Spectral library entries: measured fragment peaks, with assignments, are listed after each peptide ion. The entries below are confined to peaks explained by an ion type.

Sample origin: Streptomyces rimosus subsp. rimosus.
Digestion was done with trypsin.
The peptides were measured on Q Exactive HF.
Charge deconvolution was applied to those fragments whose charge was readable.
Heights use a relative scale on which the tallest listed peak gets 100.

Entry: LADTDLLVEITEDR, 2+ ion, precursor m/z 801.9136
157.1337:25.33 a2, 158.0921:4.45 y1-NH3, 175.1194:47.53 y1, 185.1290:22.58 b2, 185.1641:6.56 internal LV-CO, 187.0718:7.85 internal AD, 187.1436:4.00 internal IT-CO, 197.1272:5.00 internal IT-H2O,
199.0706:4.79 internal DT-H2O, 199.1803:6.05 internal LL-CO, 201.1233:11.22 internal DL-CO, 213.1604:7.97 internal LV, 215.1386:5.56 internal IT, 217.0821:12.23 internal DT, 227.1750:6.86 internal LL, 229.1181:9.86 internal DL,
290.1459:11.33 y2, 300.1548:18.69 b3, 314.0985:7.10 internal DTD-H2O, 330.1671:9.52 internal TDL, 332.1093:10.61 internal DTD, 342.2024:7.80 internal DLL, 383.1926:3.94 b4-H2O, 401.2044:5.86 b4,
403.1470:9.13 internal ADTD, 419.1916:3.71 y3, 445.1944:10.34 internal DTDL, 488.2357:5.18 a5, 498.2185:10.65 b5-H2O, 516.2321:25.19 b5, 520.2373:14.65 y4, 611.3093:6.62 b6-H2O,
629.3145:15.89 b6, 633.3227:26.12 y5, 742.4021:4.44 b7, 744.3526:4.51 y6-H2O, 762.3636:68.91 y6, 861.4333:100.00 y7, 974.5178:84.76 y8, 1087.6012:40.18 y9,
1202.6287:27.98 y10, 1286.6508:3.79 y11-NH3, 1303.6844:16.92 y11, 1418.6993:30.14 y12, 1489.7401:7.91 y13
Assignment confidence: firm, 99%